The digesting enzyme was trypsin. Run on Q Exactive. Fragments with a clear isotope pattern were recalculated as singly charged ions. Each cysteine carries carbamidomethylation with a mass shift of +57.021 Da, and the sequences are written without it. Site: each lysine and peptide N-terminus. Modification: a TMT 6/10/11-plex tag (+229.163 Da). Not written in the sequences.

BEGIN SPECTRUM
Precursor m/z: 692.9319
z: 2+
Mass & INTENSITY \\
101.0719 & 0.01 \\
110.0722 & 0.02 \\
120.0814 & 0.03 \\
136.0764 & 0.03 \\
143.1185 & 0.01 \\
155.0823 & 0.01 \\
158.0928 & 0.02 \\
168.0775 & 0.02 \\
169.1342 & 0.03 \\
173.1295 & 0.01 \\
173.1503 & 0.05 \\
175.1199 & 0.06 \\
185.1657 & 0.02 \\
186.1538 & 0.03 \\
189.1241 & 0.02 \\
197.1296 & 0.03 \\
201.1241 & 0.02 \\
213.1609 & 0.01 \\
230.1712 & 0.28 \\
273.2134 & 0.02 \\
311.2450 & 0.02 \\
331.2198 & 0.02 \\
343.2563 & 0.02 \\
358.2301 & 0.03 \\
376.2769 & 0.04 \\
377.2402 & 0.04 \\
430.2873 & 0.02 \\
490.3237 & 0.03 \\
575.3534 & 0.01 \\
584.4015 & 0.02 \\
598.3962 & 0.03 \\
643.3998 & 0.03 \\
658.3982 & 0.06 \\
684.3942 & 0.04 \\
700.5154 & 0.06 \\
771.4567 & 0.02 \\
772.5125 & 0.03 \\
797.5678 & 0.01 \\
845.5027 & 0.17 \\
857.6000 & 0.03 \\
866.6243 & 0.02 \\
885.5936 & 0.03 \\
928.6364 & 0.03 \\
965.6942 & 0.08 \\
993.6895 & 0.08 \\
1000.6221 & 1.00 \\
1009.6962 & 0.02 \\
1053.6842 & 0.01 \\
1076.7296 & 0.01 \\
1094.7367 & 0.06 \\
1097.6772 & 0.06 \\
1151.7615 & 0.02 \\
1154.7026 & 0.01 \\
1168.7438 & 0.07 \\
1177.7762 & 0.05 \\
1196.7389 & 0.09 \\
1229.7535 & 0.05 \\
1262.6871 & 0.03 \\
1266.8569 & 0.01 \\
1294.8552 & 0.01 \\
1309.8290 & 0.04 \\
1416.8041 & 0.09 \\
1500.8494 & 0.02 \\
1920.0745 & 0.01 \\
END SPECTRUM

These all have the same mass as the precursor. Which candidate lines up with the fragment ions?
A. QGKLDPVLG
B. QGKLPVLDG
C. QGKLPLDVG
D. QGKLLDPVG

Best fit: A
Tally of matched b and y ions: 8 for A, 4 for B, 4 for C and 4 for D.

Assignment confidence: near certain
Ion assignments:
mz,ion
101.0719,imm. Q
189.1241,y2
230.1712,whole tag
358.2301,b1
643.3998,internal GKLD
772.5125,b3
857.6000,a4
885.5936,b4
1000.6221,b5
1097.6772,b6
1168.7438,a7
1196.7389,b7
1309.8290,b8